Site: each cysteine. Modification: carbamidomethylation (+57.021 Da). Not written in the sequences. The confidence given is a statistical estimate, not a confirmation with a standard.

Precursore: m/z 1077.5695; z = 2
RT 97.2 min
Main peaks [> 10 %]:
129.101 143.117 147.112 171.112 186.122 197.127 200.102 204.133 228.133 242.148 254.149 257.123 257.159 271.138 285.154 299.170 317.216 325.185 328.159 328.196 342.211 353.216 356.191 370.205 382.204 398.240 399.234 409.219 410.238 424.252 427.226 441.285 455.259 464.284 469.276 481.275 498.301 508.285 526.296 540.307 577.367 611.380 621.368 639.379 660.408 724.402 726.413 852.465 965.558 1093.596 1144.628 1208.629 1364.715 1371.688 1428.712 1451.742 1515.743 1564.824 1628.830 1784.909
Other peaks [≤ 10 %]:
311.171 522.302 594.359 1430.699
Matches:
#1 AVAGAGVLSGYDQLQM(ox)LFLGK: confident, 99%
Mods: oxidation on M16
Molecular formula: C97H156N24O29S
Mass error: +2.5 ppm
Bonds covered: 18 of 20
Measured neutral mass: 2153.124 Da
Fragment matches: 129.101: y1-H2O, 143.117: a2, 147.112: y1, 171.112: b2, 186.122: y2-H2O, 200.102: AGA internal, 204.133: y2, 228.133: VAG internal, 242.148: b3, 257.123: AGAG internal, 285.154: GAGV internal, 299.170: b4, 317.216: y3, 342.211: a5, 370.205: b5, 399.234: a6, 409.219: b6-H2O, 427.226: b6, 464.284: y4, 498.301: a7, 508.285: b7-H2O, 526.296: b7, 577.367: y5, 611.380: a8, 621.368: b8-H2O, 639.379: b8, 660.408: y6-CH4SO, 724.402: y6, 726.413: b9, 852.465: y7, 1093.596: y9, 1144.628: y10-CH4SO, 1208.629: y10, 1364.715: y12-CH4SO, 1371.688: y11, 1428.712: y12, 1451.742: y13-CH4SO, 1515.743: y13, 1564.824: y14-CH4SO, 1628.830: y14, 1784.909: y16

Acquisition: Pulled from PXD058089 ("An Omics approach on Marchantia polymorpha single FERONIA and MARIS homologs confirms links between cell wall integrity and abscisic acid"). The sample was sourced from Marchantia polymorpha. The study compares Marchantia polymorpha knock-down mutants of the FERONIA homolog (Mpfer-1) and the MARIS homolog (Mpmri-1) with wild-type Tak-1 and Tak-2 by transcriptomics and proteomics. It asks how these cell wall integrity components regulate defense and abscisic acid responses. The digesting enzyme was trypsin. How were the spectra acquired? On Q Exactive Plus, using HCD.